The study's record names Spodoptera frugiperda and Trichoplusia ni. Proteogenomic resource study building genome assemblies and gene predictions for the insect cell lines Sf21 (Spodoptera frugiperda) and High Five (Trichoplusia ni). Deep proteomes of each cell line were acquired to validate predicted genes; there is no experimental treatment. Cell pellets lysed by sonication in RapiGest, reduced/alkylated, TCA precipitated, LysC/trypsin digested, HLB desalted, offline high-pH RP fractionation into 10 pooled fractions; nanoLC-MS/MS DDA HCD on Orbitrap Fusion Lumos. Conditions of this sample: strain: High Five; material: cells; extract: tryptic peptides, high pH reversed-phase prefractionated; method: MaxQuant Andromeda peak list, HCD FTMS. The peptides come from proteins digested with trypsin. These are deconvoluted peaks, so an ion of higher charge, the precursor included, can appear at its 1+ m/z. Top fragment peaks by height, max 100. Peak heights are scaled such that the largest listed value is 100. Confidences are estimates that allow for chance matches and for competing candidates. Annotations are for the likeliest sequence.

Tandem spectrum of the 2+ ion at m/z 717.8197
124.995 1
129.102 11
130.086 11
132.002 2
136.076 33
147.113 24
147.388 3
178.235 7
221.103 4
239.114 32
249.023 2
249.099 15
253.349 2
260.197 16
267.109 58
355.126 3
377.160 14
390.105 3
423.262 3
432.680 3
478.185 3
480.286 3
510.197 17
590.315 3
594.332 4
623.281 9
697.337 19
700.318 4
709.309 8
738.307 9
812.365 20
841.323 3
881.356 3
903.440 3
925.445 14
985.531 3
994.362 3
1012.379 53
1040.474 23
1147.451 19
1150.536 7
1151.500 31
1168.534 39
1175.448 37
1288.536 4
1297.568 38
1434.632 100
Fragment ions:
1434.632 precursor
267.109 b2
1012.379 b10
1168.534 y11
1297.568 y12
1175.448 b11
136.076 Y immonium
239.114 a2
1151.500 y11-NH3
147.113 y1
1040.474 y10
812.365 y8
697.337 y7
1147.451 a11
510.197 b4
260.197 y2
249.099 b2-H2O
925.445 y9
377.160 b3-H2O
130.086 y1-NH3
129.102 y1-H2O
738.307 b6
623.281 b5
709.309 precursor-NH3++
1150.536 y11-H2O
1288.536 b12
594.332 y6
423.262 y3
478.185 b9++
994.362 b10-H2O
841.323 b7
480.286 y4
Suggested sequence: HEQDIDCGGGYLK
Probability: 0.99
Other possibilities: n/a
Chemical formula: C60H91N17O22S; Calculated mass: 1433.6245 Da; Mass error: +0.2 ppm; Explained intensity: 94%; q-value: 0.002; Neutral mass: 1433.625 Da; Order not shown by the fragments: none